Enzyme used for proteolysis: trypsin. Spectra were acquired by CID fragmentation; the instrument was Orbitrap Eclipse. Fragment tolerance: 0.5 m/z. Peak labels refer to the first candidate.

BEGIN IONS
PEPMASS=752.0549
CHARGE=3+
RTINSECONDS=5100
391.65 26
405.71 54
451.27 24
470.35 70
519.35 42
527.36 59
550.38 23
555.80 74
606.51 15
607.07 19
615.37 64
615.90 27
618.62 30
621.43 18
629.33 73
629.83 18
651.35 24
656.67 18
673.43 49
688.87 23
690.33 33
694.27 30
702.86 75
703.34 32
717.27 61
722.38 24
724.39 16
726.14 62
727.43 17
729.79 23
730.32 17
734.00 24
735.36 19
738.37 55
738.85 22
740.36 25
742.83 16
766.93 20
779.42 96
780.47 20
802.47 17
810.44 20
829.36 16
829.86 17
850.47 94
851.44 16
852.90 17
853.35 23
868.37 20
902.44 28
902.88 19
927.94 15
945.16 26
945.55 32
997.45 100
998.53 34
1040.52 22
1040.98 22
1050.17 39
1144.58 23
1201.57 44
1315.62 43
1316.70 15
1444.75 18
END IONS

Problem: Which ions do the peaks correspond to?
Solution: b5²⁺ (405.71); b6²⁺ (470.35); b2 (519.35); b7²⁺ (527.36); y4 (550.38); b8²⁺ (555.80); b9²⁺ (629.33); y5 (651.35); b4 (673.43); b10²⁺ (702.86); y6 (722.38); b11²⁺ (738.37); b12²⁺ (766.93); y7 (779.42); y7 13C (780.47); b13²⁺ (802.47); b5 (810.44); y8 (850.47); y8 13C (851.44); b14²⁺ (853.35); y16²⁺ (868.37); y9 (997.45); y9 13C (998.53); b17²⁺ (1040.52); y10 (1144.58); y11 (1201.57); y12 (1315.62); y12 13C (1316.70); y13 (1444.75)

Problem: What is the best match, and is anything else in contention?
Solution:
1) (+304.21)-TLPGHENGFFAGATLFDR: almost certain, 99%

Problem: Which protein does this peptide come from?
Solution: methylmalonate-semialdehyde dehydrogenase (CoA acylating) (KY5_7614, A0A291QM61), residues 356 to 373.

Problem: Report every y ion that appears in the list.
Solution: y4, y5, y6, y7, y8, y9, y10, y11, y12, y13 and y16.

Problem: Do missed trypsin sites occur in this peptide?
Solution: The peptide contains none.